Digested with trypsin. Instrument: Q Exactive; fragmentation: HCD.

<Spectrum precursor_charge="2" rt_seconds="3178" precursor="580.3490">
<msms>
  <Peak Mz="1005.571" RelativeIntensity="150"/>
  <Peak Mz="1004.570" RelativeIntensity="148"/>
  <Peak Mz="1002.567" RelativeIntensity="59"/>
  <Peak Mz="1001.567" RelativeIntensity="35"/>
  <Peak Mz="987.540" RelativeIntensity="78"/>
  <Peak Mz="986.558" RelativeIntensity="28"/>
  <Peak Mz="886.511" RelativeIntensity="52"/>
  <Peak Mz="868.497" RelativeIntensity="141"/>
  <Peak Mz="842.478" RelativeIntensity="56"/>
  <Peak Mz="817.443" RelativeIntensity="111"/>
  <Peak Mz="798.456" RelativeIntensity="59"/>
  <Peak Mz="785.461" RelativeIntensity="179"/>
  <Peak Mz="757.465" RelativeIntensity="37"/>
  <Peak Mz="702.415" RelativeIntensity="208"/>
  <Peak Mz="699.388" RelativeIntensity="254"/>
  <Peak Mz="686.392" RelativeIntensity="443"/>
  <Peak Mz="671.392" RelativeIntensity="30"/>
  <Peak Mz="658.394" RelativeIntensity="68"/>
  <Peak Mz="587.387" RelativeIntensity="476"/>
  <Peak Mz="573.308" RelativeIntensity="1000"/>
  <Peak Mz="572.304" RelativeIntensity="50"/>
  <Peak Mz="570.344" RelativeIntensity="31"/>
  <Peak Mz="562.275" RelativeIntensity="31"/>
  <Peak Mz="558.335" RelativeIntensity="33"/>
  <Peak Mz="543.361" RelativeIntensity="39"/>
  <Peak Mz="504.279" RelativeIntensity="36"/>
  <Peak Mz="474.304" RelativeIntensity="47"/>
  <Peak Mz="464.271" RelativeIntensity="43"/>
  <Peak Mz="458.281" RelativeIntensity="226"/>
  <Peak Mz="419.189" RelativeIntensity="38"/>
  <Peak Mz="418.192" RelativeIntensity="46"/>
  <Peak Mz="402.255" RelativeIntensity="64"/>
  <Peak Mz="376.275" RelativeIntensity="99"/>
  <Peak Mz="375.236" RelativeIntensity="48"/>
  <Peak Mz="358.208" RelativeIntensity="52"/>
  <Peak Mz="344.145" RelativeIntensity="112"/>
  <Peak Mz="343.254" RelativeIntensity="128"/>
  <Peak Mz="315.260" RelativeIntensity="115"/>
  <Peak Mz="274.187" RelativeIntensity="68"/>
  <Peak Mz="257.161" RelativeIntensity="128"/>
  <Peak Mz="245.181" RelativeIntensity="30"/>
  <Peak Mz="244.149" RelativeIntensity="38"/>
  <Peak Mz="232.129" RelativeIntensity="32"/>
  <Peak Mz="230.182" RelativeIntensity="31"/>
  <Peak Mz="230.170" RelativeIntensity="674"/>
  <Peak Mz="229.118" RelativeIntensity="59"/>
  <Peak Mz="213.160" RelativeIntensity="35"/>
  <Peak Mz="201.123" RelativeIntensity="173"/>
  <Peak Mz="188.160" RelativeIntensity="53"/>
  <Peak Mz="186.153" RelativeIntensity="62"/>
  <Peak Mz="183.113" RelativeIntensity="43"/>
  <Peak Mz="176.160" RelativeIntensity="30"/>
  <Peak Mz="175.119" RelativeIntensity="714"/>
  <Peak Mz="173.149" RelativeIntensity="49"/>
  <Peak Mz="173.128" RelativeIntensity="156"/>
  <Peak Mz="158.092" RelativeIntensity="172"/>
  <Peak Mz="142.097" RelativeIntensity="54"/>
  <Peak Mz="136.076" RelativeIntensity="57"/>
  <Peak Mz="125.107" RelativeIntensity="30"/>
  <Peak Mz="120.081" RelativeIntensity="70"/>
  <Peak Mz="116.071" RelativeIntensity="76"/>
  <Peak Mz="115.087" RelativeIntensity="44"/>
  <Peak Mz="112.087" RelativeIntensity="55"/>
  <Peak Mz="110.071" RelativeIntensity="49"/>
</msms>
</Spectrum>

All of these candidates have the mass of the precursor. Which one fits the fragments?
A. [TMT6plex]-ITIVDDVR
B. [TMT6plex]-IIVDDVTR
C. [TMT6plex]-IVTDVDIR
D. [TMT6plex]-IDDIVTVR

D ([TMT6plex]-IDDIVTVR). The b and y ion matches total 5 for A, 5 for B, 6 for C and 13 for D.

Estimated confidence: 99%
Explained peaks: 112.087 immonium R-NH3, 158.092 y1-NH3, 173.128 internal VT-CO, 175.119 y1, 183.113 internal VT-H2O, 201.123 internal VT, 213.160 internal IV, 229.118 internal DI, 230.170 tag ion, 257.161 y2-NH3, 274.187 y2, 315.260 a1, 343.254 b1, 344.145 internal DDI, 358.208 y3-NH3, 375.236 y3, 458.281 b2, 474.304 y4, 573.308 b3, 587.387 y5, 658.394 a4, 686.392 b4, 702.415 y6, 757.465 a5, 785.461 b5, 817.443 y7, 868.497 b6-H2O, 886.511 b6